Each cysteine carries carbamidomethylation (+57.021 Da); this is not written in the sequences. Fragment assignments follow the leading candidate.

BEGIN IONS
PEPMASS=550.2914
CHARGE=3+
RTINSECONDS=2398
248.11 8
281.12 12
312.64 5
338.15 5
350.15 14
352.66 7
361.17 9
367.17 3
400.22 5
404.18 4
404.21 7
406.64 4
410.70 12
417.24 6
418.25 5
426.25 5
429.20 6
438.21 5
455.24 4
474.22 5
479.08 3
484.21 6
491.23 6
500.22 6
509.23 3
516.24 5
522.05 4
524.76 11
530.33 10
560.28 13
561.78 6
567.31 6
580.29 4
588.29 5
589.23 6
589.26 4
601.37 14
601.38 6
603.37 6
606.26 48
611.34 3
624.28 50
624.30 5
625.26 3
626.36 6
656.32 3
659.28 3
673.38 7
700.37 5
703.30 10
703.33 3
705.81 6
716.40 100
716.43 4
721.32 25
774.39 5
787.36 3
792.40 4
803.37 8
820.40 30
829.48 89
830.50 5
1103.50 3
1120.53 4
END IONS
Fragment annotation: 248.11 [b2-H2O]; 312.64 [b6^2]; 350.15 [b3-NH3]; 361.17 [b7^2]; 367.17 [b3]; 400.22 [y3-NH3]; 410.70 [b8^2]; 417.24 [y3]; 438.21 [b4]; 491.23 [b5-H2O]; 516.24 [b10-NH3^2]; 524.76 [b10^2]; 530.33 [y4]; 560.28 [b11^2]; 601.37 [y5]; 606.26 [b6-H2O]; 624.28 [b6]; 716.40 [y6]; 721.32 [b7]; 792.40 [a8]; 803.37 [b8-NH3]; 820.40 [b8]; 829.48 [y7]
Candidates:
1. QHTAADPVLDAILER, 99%
Chemical formula: C71H117N21O24
Theoretical neutral mass: 1647.8580 Da
Explained intensity: 70%
Bonds covered: 9 of 14
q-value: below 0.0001
Order not shown by the fragments: Q1-T3, A5-D6, L13-R15

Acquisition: Organism: Caulobacter vibrioides NA1000. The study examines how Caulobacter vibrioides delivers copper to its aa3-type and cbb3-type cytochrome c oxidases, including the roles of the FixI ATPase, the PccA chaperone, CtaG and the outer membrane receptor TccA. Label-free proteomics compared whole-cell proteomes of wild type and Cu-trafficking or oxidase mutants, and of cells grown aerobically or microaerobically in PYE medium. Conditions of this sample: strain: NA1000; material: whole cells. Protease used: trypsin. Acquired on timsTOF Pro.